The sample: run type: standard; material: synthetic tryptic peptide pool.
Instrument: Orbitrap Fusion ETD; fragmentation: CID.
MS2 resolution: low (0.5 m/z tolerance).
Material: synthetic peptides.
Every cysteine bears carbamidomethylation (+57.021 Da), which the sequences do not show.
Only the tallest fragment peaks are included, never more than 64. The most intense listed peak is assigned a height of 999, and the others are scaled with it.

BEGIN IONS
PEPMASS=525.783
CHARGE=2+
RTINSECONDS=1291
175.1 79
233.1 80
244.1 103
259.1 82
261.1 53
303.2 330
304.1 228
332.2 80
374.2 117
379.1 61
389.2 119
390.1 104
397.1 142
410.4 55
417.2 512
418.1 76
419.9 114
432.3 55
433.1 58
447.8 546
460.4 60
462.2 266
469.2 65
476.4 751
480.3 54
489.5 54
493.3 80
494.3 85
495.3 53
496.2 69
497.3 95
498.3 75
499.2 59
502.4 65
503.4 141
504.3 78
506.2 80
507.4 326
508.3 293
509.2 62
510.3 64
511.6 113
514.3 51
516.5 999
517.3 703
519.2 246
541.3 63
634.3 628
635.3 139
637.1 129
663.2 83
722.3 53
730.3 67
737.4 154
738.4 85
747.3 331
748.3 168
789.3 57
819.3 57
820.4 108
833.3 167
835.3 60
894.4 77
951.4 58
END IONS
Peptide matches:
1. VGFIDSEKR (confidence 0.99)
Backbone bonds with an ion: 8 of 8; Measured neutral mass: 1049.551 Da; Specificity: one end was not made by the enzyme
What each peak is:
* 516.5 = prec-H2O^2+
* 476.4 = y8^2+
* 634.3 = y5
* 447.8 = y7^2+
* 417.2 = b4
* 747.3 = y6
* 303.2 = y2
* 519.2 = y4
* 304.1 = b3
* 635.3 = y5 isotope
* 389.2 = a4
* 374.2 = y6^2+
* 175.1 = y1
* 894.4 = y7
* 418.1 = b4 isotope
* 951.4 = y8
* 432.3 = y3
* 514.3 = b5-H2O